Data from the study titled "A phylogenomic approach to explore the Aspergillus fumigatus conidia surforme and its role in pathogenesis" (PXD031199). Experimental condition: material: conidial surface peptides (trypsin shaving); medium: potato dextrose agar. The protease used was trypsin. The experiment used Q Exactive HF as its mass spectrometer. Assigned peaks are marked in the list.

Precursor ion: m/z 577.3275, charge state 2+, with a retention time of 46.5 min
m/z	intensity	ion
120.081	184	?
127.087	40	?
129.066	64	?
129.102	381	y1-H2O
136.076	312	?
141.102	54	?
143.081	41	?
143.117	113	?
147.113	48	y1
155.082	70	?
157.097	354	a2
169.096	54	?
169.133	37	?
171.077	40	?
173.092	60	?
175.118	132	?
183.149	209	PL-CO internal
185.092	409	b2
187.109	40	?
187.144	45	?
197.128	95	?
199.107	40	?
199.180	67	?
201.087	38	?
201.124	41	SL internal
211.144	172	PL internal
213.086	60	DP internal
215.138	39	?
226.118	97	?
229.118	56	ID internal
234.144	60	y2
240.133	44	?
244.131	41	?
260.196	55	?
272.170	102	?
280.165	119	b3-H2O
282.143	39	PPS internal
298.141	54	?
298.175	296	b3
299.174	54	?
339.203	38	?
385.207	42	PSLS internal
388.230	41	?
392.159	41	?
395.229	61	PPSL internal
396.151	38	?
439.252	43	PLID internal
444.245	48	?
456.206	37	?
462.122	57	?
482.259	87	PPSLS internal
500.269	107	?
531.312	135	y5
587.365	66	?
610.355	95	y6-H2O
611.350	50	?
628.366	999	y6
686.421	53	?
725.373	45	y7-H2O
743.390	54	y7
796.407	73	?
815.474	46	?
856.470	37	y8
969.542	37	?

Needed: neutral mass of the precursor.
Neutral mass = 2 × (m/z − 1.00728) = 1152.640 Da.

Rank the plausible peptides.
SPLIDPPSLSK (confidence 99%)

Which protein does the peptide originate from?
Proteasome subunit alpha type (An07g02010, A0A254UDA7, Aspergillus niger), residues 53 to 63 (shared; other genes: 5).